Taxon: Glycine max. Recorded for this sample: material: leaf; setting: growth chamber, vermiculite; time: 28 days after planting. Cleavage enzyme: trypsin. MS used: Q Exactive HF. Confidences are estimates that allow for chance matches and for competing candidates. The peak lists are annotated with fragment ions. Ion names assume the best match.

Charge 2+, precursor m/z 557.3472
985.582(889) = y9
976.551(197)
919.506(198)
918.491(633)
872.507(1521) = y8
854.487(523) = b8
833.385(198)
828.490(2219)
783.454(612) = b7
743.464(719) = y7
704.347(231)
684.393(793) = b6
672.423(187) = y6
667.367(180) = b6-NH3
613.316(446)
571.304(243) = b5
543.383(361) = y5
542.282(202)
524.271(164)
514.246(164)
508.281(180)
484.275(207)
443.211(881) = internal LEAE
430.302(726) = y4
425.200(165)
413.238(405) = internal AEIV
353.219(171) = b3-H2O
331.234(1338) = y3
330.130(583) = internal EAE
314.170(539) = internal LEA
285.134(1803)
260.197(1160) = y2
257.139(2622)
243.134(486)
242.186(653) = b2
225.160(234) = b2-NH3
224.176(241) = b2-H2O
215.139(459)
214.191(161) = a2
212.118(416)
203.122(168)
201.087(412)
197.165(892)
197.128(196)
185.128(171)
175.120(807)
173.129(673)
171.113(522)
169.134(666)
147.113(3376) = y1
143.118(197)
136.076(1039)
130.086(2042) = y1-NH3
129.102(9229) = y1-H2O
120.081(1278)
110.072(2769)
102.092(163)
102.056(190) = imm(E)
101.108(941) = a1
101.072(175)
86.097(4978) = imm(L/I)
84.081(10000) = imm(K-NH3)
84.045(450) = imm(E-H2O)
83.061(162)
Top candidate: KLEAEIVALK - almost certain, 99%
PTMs: none; Error: -0.6 ppm; Explained intensity: 68%; Bond coverage: 9 of 9; Residues whose order the peaks leave open: none